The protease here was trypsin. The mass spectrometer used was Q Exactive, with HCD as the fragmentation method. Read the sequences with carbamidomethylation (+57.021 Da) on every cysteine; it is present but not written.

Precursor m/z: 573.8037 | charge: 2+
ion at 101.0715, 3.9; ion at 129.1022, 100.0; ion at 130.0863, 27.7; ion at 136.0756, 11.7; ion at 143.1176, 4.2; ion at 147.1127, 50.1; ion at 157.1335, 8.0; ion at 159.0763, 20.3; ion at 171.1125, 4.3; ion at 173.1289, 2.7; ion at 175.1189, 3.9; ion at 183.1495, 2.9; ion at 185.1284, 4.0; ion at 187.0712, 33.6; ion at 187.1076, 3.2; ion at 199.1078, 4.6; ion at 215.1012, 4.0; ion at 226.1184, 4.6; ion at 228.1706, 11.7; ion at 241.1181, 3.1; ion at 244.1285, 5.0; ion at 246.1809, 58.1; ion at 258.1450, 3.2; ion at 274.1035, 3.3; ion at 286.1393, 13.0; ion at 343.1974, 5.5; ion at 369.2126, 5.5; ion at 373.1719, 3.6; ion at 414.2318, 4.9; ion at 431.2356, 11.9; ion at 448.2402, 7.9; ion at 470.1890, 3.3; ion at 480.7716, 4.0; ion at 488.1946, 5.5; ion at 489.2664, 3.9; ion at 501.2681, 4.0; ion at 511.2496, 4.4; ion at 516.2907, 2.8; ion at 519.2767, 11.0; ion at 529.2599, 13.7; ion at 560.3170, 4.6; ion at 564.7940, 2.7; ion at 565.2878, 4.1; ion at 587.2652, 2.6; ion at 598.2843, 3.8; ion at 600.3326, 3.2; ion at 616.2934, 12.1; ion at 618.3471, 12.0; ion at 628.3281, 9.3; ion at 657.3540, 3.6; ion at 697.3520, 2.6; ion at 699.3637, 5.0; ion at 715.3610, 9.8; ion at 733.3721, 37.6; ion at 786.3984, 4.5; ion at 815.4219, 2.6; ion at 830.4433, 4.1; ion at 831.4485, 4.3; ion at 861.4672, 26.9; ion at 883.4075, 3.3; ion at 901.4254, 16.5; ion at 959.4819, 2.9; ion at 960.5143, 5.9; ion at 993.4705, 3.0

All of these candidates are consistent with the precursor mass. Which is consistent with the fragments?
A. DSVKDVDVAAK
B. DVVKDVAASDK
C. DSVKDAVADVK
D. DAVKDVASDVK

Choose D, DAVKDVASDVK. A count of matched b and y ions gives 2 for A, 3 for B, 7 for C and 18 for D.

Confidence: 99%
Explained peaks: 129.1022 is y1-H2O | 130.0863 is y1-NH3 | 143.1176 is int AV-CO | 147.1127 is y1 | 159.0763 is a2 | 171.1125 is int AV | 187.0712 is b2 | 187.1076 is int DV-CO | 215.1012 is int DV | 228.1706 is y2-H2O | 244.1285 is int KD | 246.1809 is y2 | 258.1450 is a3 | 274.1035 is int ASD | 286.1393 is b3 | 343.1974 is y3-H2O | 373.1719 is int DVAS | 414.2318 is b4 | 431.2356 is y8^2+ | 448.2402 is y4 | 480.7716 is y9^2+ | 501.2681 is y5-H2O | 511.2496 is b5-H2O | 516.2907 is y10^2+ | 519.2767 is y5 | 529.2599 is b5 | 564.7940 is precursor-H2O^2+ | 565.2878 is precursor-NH3^2+ | 600.3326 is y6-H2O | 618.3471 is y6 | 628.3281 is b6 | 699.3637 is b7 | 715.3610 is y7-H2O | 733.3721 is y7 | 786.3984 is b8 | 861.4672 is y8 | 883.4075 is b9-H2O | 901.4254 is b9